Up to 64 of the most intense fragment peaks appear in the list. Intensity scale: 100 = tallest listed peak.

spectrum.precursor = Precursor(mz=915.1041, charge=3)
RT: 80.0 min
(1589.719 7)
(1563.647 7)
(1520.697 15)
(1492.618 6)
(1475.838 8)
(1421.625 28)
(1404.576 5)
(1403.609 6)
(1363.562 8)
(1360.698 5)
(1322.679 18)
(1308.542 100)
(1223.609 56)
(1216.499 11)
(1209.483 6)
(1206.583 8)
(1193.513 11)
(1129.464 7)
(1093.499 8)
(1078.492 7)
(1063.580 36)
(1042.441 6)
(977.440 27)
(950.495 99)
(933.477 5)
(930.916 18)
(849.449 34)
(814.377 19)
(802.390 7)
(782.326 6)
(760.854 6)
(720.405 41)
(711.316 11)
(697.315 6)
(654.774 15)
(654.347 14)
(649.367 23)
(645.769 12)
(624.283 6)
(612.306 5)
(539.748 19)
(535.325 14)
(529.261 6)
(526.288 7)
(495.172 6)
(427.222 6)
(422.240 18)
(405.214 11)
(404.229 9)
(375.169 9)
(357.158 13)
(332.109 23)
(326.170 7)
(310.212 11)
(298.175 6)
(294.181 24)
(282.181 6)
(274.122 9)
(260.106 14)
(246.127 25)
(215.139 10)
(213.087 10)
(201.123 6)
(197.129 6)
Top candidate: VPTIDQC[Carbamidomethyl]YTDDIVC[Carbamidomethyl]ITEANLQFK
Confidence in the match: 0.90
Other possibilities: PVTIDQC[Carbamidomethyl]YTDDIVC[Carbamidomethyl]ITEANLQFK 0.05
PTMs: carbamidomethylation on C7 and carbamidomethylation on C14 | Chemical formula: C119H187N29O41S2 | Calculated mass: 2742.2881 Da | Share of listed intensity explained: 76% | Source protein: NADH dehydrogenase [ubiquinone] 1 beta subcomplex subunit 10 (PSYICH_LOCUS9742, A0A9P0D1Q4) | Position in protein: 51-73 | Taxon: Psylliodes chrysocephalus | Precursor neutral mass: 2742.290 Da
Identified fragments (best match):
197.13,b2
215.14,TI internal
246.13,C[Carbamidomethyl]I-CO internal
260.11,VC[Carbamidomethyl] internal
274.12,C[Carbamidomethyl]I internal
294.18,y2
298.18,b3
332.11,TDD internal
357.16,C[Carbamidomethyl]IT-H2O internal
375.17,C[Carbamidomethyl]IT internal
404.23,y3-H2O
405.21,y3-NH3
422.24,y3
427.22,PTID internal
495.17,YTDD internal
526.29,b5
535.33,y4
612.31,y10^2
649.37,y5
654.35,b6
720.41,y6
814.38,b7
849.45,y7
933.48,y8-NH3
950.50,y8
977.44,b8
1063.58,y9
1078.49,b9
1193.51,b10
1206.58,y10-NH3
1223.61,y10
1308.54,b11
1322.68,y11
1403.61,b12-H2O
1421.63,b12
1520.70,b13

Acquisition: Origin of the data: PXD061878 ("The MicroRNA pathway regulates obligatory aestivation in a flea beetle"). This sample is of Psylliodes chrysocephalus origin. The sample: material: whole body, adult females (pool of 4). The enzyme used for digestion was trypsin. Instrument = Q Exactive; fragmentation = HCD.